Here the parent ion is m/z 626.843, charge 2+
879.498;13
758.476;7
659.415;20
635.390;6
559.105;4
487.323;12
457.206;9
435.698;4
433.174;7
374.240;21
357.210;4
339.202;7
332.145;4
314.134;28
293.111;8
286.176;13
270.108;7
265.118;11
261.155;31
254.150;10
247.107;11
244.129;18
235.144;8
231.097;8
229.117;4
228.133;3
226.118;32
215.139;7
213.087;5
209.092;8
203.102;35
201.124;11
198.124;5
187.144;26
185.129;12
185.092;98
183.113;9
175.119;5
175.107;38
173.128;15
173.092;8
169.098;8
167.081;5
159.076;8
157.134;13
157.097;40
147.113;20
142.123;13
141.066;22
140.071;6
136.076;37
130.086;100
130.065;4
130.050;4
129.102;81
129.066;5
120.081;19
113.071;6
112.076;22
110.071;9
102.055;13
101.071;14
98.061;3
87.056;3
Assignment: TTEYVTAILNK - secure, 99%
PTMs: none; Elemental formula: C56H93N13O19; Explained intensity: 64%; Bonds covered: 7 of 10; From protein: ABC-2 transporter family protein (BG04_3513, A0A0B6AP46); Stretches of unproven order: V5-A7
Ions assigned: immonium N at 87.056, immonium E at 102.055, y1-H2O at 129.102, y1-NH3 at 130.086, immonium Y at 136.076, y1 at 147.113, int. AI-CO at 157.134, int. TA at 173.092, int. VT-CO at 173.128, a2 at 175.107, int. VT-H2O at 183.113, b2-H2O at 185.092, int. AI at 185.129, int. VT at 201.124, b2 at 203.102, int. TE-H2O at 213.087, int. LN at 228.133, int. TE at 231.097, y2-NH3 at 244.129, y2 at 261.155, int. EY-CO at 265.118, int. TAI at 286.176, int. EY at 293.111, b3-H2O at 314.134, b3 at 332.145, y3-NH3 at 357.210, y3 at 374.240, y4 at 487.323, y7 at 758.476

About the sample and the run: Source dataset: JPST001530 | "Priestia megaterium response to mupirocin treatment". The sample was prepared from Priestia megaterium NBRC 15308 = ATCC 14581. Experimental condition: strain: NBRC 15308 (ATCC 14581). Digestion enzyme: trypsin. Which instrument? Q Exactive.